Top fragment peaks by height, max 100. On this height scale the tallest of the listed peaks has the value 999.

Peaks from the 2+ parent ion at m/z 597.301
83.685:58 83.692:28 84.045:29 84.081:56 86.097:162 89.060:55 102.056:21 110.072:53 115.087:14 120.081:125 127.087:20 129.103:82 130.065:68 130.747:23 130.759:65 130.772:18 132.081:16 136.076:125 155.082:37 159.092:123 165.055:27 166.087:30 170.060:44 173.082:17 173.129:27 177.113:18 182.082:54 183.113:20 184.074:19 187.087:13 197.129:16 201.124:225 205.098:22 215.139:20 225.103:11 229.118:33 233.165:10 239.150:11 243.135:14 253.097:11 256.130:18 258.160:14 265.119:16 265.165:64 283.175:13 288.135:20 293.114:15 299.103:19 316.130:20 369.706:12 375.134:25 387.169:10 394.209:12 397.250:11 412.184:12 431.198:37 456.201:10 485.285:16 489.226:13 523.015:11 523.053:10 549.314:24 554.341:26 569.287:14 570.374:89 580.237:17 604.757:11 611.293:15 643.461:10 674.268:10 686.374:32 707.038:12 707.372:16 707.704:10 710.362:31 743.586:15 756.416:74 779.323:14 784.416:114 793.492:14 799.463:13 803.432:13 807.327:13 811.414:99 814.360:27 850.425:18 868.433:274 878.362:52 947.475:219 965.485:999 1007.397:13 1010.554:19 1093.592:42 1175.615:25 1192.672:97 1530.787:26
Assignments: {"immonium L/I": 86.097, "internal PG-CO": 127.087, "immonium Y": 136.076, "internal PG": 155.082, "immonium W": 159.092, "y(1)": 182.082, "a(2)": 201.124, "b(2)": 229.118, "internal PGT": 256.130, "y(4)": 611.293, "y(5)": 710.362, "y(6)": 811.414, "y(7)-H2O": 850.425, "y(7)": 868.433, "y(8)-H2O": 947.475, "y(8)": 965.485}
Candidate sequences:
- DIPGTVRSWY	0.99
Formula: C55H80N14O16
Monoisotopic mass: 1192.5877 Da
Intensity explained: 52%
Backbone bonds with an ion: 6 of 9
From protein: Intermembrane lipid transfer protein VPS13B (VPS13B, Q7Z7G8)
Protein positions: 1095-1104
Species: Homo sapiens
Neutral mass: 1192.587 Da
Order taken from the database: D1-I2, R7-W9

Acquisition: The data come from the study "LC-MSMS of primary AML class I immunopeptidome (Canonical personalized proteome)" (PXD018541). The sample was obtained from Homo sapiens. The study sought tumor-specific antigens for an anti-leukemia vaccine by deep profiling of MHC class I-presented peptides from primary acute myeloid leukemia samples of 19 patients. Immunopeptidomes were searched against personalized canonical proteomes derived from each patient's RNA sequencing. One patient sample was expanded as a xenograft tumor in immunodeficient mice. Sample details: material: xenograft tumor from NSG mouse; clinical group: acute myeloid leukemia; extract: MHC class I peptides. Proteolytic digestion was not part of the sample preparation. Run on Q Exactive HF.